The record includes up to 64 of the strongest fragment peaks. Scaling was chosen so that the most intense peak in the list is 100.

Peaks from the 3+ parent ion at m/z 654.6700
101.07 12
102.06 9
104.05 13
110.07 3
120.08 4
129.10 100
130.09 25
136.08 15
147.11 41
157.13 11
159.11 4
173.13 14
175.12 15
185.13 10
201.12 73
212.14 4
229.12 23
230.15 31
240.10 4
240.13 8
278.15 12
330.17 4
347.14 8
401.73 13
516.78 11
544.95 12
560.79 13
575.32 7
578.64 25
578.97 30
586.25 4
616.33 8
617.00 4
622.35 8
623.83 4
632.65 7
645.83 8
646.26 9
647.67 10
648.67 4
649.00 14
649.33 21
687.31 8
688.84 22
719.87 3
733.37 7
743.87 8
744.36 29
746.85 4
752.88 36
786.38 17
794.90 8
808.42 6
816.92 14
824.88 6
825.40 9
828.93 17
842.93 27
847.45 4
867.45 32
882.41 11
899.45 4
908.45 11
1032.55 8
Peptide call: DITKQSQETEARPSIMK
P(correct): 0.99
Modifications: none; Formula: C81H140N24O30S; Error: -0.3 ppm; Matched intensity: 73%; Backbone bonds with an ion: 10 of 16; Organism: Homo sapiens; Observed mass: 1960.988 Da; Stretches of unproven order: S6-E8, T9-E10, A11-R12, P13-I15
Peaks accounted for: 129.10 [y1-H2O+]; 201.12 [a2+]; 147.11 [y1+]; 752.88 [y13++]; 867.45 [y15++]; 230.15 [int TK]; 578.97 [y15+++ isotope]; 744.36 [y13-NH3++]; 842.93 [b15++]; 130.09 [y1-NH3+]; 578.64 [y15+++]; 229.12 [b2+]; 688.84 [y12++]; 649.33 [prec-NH3+++ isotope]; 816.92 [y14++]; 649.00 [prec-NH3+++]; 401.73 [y7++]; 104.05 [imm M]; 544.95 [y14+++]; 278.15 [y2+]; 101.07 [imm Q]; 908.45 [b16++]; 516.78 [y9++]; 102.06 [imm E]; 616.33 [y16+++]; 1032.55 [y9+]; 743.87 [y13-H2O++]; 575.32 [y5+]; 808.42 [y14-NH3++]; 212.14 [int TK-H2O]; 648.67 [prec-H2O+++]; 899.45 [b16-H2O++]; 330.17 [b3+]

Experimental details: Species: Homo sapiens. The sample: strain: K562; material: nuclear fraction; extract: total protein; method: nanoLC-MS/MS Q Exactive Plus, data-dependent. The digesting enzyme was trypsin. Dissociation method: HCD.